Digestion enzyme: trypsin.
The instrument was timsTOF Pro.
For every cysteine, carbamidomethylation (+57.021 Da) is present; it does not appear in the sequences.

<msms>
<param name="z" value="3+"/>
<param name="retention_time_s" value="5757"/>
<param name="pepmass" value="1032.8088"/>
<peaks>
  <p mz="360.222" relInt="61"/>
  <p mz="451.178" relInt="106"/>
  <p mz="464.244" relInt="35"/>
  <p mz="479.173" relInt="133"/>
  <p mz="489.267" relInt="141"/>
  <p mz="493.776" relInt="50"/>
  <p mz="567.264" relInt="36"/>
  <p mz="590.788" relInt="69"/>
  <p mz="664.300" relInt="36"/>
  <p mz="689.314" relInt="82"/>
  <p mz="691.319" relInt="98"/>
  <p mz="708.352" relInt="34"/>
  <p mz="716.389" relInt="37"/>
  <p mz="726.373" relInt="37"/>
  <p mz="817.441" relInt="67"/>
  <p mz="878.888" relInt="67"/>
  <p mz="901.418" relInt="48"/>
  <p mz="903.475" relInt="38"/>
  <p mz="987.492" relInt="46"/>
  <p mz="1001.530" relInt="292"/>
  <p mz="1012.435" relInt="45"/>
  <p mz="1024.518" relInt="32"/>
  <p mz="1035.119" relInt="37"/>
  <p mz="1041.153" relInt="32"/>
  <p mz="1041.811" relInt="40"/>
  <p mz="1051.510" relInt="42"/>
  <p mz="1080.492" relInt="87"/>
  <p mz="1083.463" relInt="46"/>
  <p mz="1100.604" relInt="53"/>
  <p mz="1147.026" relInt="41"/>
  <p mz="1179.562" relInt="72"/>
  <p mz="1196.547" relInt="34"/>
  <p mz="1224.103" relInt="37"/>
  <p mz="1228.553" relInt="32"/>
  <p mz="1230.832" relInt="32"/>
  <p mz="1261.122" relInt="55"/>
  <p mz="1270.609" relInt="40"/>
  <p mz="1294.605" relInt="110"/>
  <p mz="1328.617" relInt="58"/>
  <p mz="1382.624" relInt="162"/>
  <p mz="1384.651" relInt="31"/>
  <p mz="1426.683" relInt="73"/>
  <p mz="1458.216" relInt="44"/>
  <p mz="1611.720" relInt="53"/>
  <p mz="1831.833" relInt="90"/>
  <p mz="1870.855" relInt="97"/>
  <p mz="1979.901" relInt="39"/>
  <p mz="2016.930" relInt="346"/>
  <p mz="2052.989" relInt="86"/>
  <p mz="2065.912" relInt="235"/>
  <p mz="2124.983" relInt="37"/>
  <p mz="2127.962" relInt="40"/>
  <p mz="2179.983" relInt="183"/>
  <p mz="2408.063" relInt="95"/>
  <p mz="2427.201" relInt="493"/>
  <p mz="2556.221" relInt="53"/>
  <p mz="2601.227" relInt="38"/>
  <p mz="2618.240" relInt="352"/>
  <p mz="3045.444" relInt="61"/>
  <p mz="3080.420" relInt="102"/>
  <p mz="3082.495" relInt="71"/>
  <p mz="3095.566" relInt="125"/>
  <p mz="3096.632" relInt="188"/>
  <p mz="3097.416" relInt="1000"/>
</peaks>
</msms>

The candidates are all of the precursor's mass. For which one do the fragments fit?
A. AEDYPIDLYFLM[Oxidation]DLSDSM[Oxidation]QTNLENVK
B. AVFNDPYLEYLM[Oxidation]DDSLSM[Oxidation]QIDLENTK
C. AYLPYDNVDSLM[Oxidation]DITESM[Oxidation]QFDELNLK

A, sequence AEDYPIDLYFLM[Oxidation]DLSDSM[Oxidation]QTNLENVK.

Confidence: near certain, 99%
Ions assigned: 360.222 y(3), 489.267 y(4), 716.389 y(6), 817.441 y(7), 1179.562 y(10), 1294.605 y(11), 691.319 y(12)²⁺, 878.888 y(15)²⁺, 2016.930 y(17), 2179.983 y(18), 1147.026 y(19)²⁺, 2408.063 y(20), 2618.240 y(22), 479.173 b(4), 689.314 b(6), 1080.492 b(9), 464.244 y(8)-H2O²⁺, 2601.227 y(22)-NH3, 1382.624 y(23)-NH3²⁺, 451.178 a(4)